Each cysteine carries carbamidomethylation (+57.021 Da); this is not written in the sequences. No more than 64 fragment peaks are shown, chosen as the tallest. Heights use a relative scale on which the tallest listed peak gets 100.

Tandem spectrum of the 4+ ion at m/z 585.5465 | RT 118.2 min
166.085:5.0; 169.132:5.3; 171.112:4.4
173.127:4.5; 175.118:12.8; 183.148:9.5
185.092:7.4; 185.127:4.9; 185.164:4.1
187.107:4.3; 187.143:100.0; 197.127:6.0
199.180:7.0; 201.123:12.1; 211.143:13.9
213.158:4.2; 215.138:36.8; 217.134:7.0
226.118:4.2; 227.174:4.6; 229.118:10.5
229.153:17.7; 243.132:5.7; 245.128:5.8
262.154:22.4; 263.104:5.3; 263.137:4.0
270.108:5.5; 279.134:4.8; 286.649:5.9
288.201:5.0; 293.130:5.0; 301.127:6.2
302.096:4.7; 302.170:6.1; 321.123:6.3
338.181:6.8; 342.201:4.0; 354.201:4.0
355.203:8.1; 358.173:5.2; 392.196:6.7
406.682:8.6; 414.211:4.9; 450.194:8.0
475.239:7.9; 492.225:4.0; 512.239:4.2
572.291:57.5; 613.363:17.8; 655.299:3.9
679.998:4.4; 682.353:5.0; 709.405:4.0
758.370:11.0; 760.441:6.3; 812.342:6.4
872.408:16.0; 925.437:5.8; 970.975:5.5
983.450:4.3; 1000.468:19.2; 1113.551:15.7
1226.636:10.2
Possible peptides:
  TLSPGN[Deamidated]Q[Deamidated]LYHLIQNWPHYR (weak)
  TLSPGN[Deamidated]QLYHLIQNWPHYR isolated at M+1 (very weak)
  TLSPGNQ[Deamidated]LYHLIQNWPHYR isolated at M+1 (very weak)
From protein: Peptidoglycan recognition protein 1 (PGLYRP1, O75594)
Taxon: Homo sapiens
Precursor neutral mass: 2338.157 Da
Fragment assignments, assuming the first: 187.14 -> a2, 572.29 -> y4, 215.14 -> b2, 1000.47 -> y7, 872.41 -> y6, 1113.55 -> y8, 175.12 -> y1, 201.12 -> int. LS, 758.37 -> y5, 1226.64 -> y9, 475.24 -> y3, 185.09 -> int. SP, 199.18 -> int. LI-CO, 338.18 -> y2, 301.13 -> int. YH, 302.17 -> b3, 197.13 -> b2-H2O, 286.65 -> y4++, 243.13 -> int. Q[Deamidated]L, 270.11 -> int. PGN[Deamidated], 970.98 -> y15++, 682.35 -> y10++, 414.21 -> int. LYH, 302.10 -> int. GN[Deamidated]Q[Deamidated], 227.17 -> int. LI, 173.13 -> int. LS-CO, 680.00 -> y16+++, 983.45 -> y7-NH3, 492.23 -> y7-NH3++

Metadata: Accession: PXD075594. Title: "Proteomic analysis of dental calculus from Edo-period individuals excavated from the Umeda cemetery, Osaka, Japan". Sample organism: Homo sapiens. Sample conditions: material: dental calculus (archaeological). The protease used was trypsin. Instrument: Q Exactive Plus, HCD.